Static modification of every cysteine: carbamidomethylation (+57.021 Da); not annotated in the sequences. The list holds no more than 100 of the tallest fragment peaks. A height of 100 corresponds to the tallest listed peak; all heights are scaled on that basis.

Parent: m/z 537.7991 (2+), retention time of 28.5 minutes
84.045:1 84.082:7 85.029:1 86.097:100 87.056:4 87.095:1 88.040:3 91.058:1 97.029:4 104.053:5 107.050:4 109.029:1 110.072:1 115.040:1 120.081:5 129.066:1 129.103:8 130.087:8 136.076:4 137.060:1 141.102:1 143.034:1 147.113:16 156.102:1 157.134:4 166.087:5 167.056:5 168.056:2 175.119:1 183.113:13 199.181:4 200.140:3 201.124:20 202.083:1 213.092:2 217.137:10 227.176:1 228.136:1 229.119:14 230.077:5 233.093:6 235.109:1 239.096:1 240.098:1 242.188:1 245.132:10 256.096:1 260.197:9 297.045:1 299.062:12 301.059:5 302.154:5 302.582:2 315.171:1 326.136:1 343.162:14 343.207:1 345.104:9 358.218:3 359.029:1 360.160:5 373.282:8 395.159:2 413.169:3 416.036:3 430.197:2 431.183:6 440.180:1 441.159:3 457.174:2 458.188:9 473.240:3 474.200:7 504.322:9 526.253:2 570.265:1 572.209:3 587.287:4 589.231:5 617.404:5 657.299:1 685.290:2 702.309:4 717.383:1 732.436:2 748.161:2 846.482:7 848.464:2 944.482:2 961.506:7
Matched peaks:
* 147.113 = y1 +K
* 260.197 = y2 +L
* 373.282 = y3 +I
* 961.506 = y8
* 228.136 = b2 +IN
* 474.200 = b4 +MD
* 587.287 = b5 +L
* 702.309 = b6 +D
* 129.103 = y1-H2O
* 130.087 = y1-NH3
* 242.188 = y2-H2O
* 944.482 = y8-NH3
* 457.174 = b4-NH3
* 570.265 = b5-NH3
* 685.290 = b6-NH3
* 200.140 = a2
* 360.160 = MDL internal
* 84.082 = immonium K-NH3
* 86.097 = immonium L/I
* 87.056 = immonium N
* 88.040 = immonium D
* 104.053 = immonium M
Plausible peptides:
- INMDLDILK | 60%
- INDMLDILK | 25%
- LNDILDMIK | 10%
Measured neutral mass: 1073.584 Da

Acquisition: Taxonomy: Plasmodium falciparum 3D7. The sample: treatment: Myc-Trap immunoprecipitation; extract: anti-Myc immunoprecipitate eluate. Proteolysis: trypsin. Spectra were recorded on Q Exactive HF using HCD fragmentation.